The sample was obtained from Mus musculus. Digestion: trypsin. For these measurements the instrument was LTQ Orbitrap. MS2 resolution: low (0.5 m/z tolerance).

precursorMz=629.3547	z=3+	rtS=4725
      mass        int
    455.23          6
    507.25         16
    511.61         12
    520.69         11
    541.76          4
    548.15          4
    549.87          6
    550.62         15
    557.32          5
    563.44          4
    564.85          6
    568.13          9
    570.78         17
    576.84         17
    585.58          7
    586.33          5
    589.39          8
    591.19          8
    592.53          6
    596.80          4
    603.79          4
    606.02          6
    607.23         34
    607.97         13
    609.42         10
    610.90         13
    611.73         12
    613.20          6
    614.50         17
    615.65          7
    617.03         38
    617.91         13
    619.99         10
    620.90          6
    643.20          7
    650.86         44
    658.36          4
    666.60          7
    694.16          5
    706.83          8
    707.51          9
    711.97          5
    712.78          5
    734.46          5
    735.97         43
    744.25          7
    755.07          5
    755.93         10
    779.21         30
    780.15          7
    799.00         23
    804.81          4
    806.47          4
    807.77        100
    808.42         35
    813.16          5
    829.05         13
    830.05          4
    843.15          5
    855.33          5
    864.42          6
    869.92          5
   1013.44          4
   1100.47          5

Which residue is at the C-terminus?
Arginine, symbol R.

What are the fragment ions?
455.23 [b6-H2O], 507.25 [y9^2], 550.62 [y10^2], 576.84 [y17^3], 586.33 [b7], 589.39 [y5-H2O], 607.23 [y5 or y11^2], 650.86 [y12^2], 707.51 [y13^2], 735.97 [y14^2], 779.21 [y15^2], 799.00 [y16-H2O^2], 807.77 [y16^2], 1013.44 [y9], 1100.47 [y10]

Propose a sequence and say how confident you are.
TGIGSGLSLSGIVHPELSR[+6.0201]
Probability correct: 0.99

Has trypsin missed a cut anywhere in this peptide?
It has none.

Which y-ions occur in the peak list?
y9, y10, y12, y13, y14, y15, y16 and y17.